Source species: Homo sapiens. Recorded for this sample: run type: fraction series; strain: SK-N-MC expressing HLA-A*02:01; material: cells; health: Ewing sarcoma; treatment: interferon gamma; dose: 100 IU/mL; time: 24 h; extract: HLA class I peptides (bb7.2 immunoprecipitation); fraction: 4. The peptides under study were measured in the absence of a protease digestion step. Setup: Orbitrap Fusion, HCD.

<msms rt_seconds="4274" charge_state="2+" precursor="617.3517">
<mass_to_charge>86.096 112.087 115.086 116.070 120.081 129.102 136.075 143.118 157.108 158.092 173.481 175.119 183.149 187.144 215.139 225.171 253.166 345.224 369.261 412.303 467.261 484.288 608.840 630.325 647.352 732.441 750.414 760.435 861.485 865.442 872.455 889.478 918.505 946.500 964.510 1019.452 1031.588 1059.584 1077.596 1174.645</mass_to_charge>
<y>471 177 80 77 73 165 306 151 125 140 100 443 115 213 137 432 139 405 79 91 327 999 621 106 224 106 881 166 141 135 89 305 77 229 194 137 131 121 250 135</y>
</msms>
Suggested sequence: RLVDYLEGIR (99%)
Mods: none; Elemental formula: C55H92N16O16; Theoretical neutral mass: 1232.6877 Da; Mass error: +0.9 ppm; Matched intensity: 79%; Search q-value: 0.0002; Protein's organism: Homo sapiens
Fragment ions: 484.288 b4; 750.414 y6; 608.840 p-NH3++; 86.096 imm L/I; 175.119 y1; 345.224 y3; 467.261 b4-NH3; 136.075 imm Y; 889.478 b7; 1077.596 y9; 946.500 b8; 647.352 b5; 964.510 y8; 112.087 imm R-NH3; 760.435 b6; 861.485 a7; 158.092 y1-NH3; 253.166 b2-NH3; 865.442 y7; 1031.588 a9; 157.108 y1-H2O; 1059.584 b9; 630.325 b5-NH3; 732.441 a6; 872.455 b7-NH3; 369.261 b3; 918.505 a8